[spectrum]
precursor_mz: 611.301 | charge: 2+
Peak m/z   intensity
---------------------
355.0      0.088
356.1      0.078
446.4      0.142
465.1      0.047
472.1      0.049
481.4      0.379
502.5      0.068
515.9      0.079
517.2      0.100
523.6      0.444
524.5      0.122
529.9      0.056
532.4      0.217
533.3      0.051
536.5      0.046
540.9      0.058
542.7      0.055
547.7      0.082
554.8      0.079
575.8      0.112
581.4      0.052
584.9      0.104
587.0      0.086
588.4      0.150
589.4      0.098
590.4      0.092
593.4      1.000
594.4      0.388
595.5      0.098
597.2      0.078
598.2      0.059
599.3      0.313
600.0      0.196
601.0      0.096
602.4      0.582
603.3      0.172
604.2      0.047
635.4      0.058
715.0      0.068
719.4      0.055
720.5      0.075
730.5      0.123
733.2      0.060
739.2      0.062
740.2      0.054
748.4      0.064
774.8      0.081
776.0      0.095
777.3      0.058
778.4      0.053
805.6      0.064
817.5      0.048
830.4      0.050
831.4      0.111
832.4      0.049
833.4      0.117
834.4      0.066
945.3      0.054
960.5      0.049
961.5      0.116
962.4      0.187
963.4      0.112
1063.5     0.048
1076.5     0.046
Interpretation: ASTENMAAWLK (0.99)
Elemental formula: C53H84N14O17S; Share of listed intensity explained: 22%; Cleavages seen: 7 of 10; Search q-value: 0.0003; Measured neutral mass: 1220.587 Da; Order not fixed by the main ion series: T3-E4, W9-K11
Peak labels: y3 = 446.4, y4 = 517.2, y9++ = 532.4, y10++ = 575.8, y5 = 588.4, precursor-H2O++ = 602.4, y6 = 719.4, y7 = 833.4, y7 isotope = 834.4, b9 or y8 = 962.4, y9 = 1063.5

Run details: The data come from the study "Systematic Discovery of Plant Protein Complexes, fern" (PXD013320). The analysed material came from Ceratopteris richardii. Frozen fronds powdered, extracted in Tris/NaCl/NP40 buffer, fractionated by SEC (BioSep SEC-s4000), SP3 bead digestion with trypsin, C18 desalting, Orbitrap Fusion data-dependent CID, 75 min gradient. Sample details: run type: fraction series; material: frond extract; extract: native extract, size exclusion chromatography. Enzyme: trypsin. Acquisition instrument: Orbitrap Fusion. Fragments were measured at unit resolution, so match them within 0.5 m/z.